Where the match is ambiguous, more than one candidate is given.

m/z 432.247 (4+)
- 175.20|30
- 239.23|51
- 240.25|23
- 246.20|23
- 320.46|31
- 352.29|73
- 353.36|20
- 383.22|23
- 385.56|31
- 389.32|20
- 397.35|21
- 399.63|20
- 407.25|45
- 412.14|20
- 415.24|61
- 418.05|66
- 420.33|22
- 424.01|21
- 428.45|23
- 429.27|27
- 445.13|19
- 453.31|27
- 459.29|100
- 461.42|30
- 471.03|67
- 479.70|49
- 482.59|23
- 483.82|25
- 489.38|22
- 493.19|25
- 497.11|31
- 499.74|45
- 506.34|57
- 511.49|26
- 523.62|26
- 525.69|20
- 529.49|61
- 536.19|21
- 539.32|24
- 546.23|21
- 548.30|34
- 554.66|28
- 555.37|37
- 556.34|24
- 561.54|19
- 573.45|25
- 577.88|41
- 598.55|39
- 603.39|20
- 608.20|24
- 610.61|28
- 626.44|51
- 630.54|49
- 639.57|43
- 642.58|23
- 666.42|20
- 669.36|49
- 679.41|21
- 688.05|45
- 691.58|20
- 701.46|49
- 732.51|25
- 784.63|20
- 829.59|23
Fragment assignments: 573.45 y5, 630.54 y6 +G, 701.46 y7 +A, 829.59 y8 +K, 415.24 y8++, 479.70 y9++ +E, 320.46 y9+++, 529.49 y10++ +V, 639.57 y12++ +GY, 688.05 y13++ +P, 459.29 y13+++, 239.23 b2 +TH, 352.29 b3 +L, 506.34 b5 +PG, 669.36 b6 +Y, 385.56 b11+++, 353.36 b3 M+1
ID: THLPGYVEKAGQLKGK
Conf.: 0.99
Modifications: none
Elemental formula: C78H128N22O22
Theoretical neutral mass: 1724.9574 Da
Bond coverage: 10 of 15
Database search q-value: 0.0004
Protein match: Peroxiredoxin-5 (PRDX5, A0A6J0UH51)
Protein's organism: Pogona vitticeps
Order not shown by the fragments: T1-H2, Q12-K16

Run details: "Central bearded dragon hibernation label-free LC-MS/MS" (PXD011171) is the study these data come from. The sample material stems from Pogona vitticeps. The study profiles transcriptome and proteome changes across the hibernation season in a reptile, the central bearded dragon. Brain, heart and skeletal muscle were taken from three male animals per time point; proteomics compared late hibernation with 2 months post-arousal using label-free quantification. Digest: trypsin. The mass spectrometer used for acquisition was Orbitrap Fusion Lumos. MS2 resolution: low (0.5 m/z tolerance).